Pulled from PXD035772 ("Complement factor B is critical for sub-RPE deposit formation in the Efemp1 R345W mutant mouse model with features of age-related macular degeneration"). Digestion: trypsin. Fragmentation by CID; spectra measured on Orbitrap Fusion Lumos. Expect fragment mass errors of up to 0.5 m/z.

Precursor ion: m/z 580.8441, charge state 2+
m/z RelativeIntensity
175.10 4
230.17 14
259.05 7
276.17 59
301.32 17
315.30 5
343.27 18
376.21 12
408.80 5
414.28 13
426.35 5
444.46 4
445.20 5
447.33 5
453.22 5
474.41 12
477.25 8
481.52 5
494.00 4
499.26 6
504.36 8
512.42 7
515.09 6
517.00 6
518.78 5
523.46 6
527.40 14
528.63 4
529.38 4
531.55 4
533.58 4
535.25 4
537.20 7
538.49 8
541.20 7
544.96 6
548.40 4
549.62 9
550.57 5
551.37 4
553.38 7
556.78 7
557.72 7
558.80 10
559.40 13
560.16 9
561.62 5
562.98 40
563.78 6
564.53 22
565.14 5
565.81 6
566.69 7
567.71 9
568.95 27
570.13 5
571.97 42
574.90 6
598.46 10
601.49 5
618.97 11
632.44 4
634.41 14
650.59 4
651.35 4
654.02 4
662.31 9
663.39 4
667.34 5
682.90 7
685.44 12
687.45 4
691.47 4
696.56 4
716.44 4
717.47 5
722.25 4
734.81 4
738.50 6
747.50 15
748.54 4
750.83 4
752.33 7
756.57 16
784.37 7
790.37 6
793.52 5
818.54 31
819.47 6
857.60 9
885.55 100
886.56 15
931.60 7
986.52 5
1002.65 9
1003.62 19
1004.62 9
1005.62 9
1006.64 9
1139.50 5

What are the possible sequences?
[TMT6plex]-LALASAETR
Est. probability: 0.99

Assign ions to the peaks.
175.10,y1
276.17,y2
634.41,y6
747.50,y7
818.54,y8
343.27,b1
414.28,b2
527.40,b3
598.46,b4
685.44,b5
756.57,b6
885.55,b7
986.52,b8
738.50,b6-H2O
315.30,a1
857.60,a7
571.97,precursor-H2O++
748.54,y7 isotope
819.47,y8 isotope
886.56,b7 isotope

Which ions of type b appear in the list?
b1, b2, b3, b4, b5, b6, b7 and b8.

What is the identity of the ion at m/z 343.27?
m/z 343.27 represents b1, namely the first residue (L), charge 1+.

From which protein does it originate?
Photoreceptor-specific nuclear receptor (Nr2e3, Q9QXZ7), residues 278 to 286.